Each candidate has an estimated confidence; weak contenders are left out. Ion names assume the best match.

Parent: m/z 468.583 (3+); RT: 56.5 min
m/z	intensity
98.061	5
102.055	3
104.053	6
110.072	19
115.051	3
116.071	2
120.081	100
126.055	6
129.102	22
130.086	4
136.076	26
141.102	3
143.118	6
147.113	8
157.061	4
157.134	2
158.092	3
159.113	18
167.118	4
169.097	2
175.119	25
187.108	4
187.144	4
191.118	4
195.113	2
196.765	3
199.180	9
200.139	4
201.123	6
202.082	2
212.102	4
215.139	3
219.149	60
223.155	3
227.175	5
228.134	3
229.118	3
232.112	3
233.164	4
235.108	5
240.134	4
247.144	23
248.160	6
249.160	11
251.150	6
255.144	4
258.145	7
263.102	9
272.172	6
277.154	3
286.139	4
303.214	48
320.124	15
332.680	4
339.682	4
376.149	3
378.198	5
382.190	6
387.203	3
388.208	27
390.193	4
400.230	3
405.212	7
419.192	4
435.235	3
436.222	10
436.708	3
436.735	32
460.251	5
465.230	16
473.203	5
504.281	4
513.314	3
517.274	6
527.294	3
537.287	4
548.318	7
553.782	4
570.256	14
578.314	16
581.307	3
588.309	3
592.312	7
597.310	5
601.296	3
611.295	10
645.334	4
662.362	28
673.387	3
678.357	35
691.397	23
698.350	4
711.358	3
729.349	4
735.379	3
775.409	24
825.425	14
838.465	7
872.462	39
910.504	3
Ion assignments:
- 120.08: immonium F
- 136.08: immonium Y
- 158.09: y1-NH3
- 167.12: int(PP-CO)
- 175.12: y1
- 195.11: int(PP)
- 219.15: a2
- 235.11: int(FD-CO)
- 247.14: b2
- 263.10: int(FD)
- 286.14: int(DGI)
- 303.21: y2
- 320.12: int(FDG)
- 339.68: y5++
- 376.15: int(PYD)
- 388.21: y6++
- 400.23: y3-H2O
- 419.19: b4
- 436.74: y7++
- 473.20: int(PPYD)
- 570.26: int(PPPYD)
- 581.31: y4
- 601.30: int(PPYDK)
- 678.36: y5
- 698.35: int(PPPYDK)
- 775.41: y6
- 872.46: y7
Proposed peptides:
1. VFDGIPPPYDKR [confident]
Calculated mass: 1402.7245 Da; Explained intensity: 54%; Backbone bonds with an ion: 8 of 11; Precursor neutral mass: 1402.727 Da

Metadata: Source species: Dicentrarchus labrax. Experimental condition: material: liver; time: 85 days of feeding. Proteins were proteolysed with trypsin. Instrument used: Q Exactive.